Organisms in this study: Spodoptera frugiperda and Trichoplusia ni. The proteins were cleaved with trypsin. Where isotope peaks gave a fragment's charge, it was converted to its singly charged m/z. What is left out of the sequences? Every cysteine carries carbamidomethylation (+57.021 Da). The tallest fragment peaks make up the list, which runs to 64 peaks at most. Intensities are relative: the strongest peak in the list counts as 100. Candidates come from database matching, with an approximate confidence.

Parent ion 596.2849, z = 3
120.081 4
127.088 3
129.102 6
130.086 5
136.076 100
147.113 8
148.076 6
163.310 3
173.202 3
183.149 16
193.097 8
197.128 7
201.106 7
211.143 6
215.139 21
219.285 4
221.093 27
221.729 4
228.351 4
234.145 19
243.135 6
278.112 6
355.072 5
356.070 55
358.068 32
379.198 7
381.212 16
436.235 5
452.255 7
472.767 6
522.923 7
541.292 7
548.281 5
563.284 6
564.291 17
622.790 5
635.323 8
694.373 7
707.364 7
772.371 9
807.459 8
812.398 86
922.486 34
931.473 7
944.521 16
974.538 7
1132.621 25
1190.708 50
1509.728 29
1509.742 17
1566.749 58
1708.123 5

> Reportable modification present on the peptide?
No modifications to list.

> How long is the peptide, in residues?
Its length is 16 residues.

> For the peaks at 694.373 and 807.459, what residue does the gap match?
The match is leucine or isoleucine (L/I): gap 113.086, residue mass 113.084.

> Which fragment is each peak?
[(147.113, "y1"), (234.145, "y2"), (381.212, "y3"), (452.255, "y4"), (694.373, "y6"), (807.459, "y7"), (944.521, "y8"), (472.767, "y8++"), (541.292, "y9++"), (1509.728, "y13"), (1566.749, "y14"), (522.923, "y14+++"), (812.398, "y15++"), (221.093, "b2"), (278.112, "b3"), (129.102, "y1-H2O"), (130.086, "y1-NH3"), (193.097, "a2"), (215.139, "internal-IE-CO"), (243.135, "internal-IE"), (120.081, "immonium F"), (136.076, "immonium Y")]

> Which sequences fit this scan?
1. YGGPTDDHHIELAFSK - 99%